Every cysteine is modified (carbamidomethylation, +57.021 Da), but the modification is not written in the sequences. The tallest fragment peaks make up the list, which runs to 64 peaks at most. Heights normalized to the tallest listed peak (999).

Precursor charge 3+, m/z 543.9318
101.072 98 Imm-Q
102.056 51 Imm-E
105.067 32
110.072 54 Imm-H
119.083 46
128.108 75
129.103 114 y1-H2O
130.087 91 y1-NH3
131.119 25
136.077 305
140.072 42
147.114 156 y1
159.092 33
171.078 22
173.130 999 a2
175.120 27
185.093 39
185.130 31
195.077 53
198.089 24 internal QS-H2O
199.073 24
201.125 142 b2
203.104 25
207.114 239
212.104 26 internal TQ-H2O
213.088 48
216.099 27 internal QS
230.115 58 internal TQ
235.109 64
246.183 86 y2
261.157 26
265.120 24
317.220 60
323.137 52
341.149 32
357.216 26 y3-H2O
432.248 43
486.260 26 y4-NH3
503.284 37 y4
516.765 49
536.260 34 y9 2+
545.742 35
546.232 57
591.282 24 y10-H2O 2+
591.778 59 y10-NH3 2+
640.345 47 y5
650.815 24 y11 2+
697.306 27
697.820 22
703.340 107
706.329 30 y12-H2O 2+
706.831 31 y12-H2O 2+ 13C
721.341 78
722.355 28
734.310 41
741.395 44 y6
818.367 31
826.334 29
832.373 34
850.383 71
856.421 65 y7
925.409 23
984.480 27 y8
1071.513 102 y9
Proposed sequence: SIETQSQDTHQEVK, very strong, 99%
Elemental formula: C66H108N20O28 | Error: +5.7 ppm | Explained intensity: 56% | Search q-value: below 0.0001 | Species: Candida albicans | Precursor neutral mass: 1628.774 Da | Stretches of unproven order: S1-I2, T4-Q5, Q11-E12

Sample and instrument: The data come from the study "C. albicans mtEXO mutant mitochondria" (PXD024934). The sample under study is from Candida albicans. Sample conditions: material: isolated mitochondria; extract: FASP trypsin digest. Digestion protease: trypsin. The instrument in this experiment was LTQ Orbitrap Elite; ions were fragmented by HCD.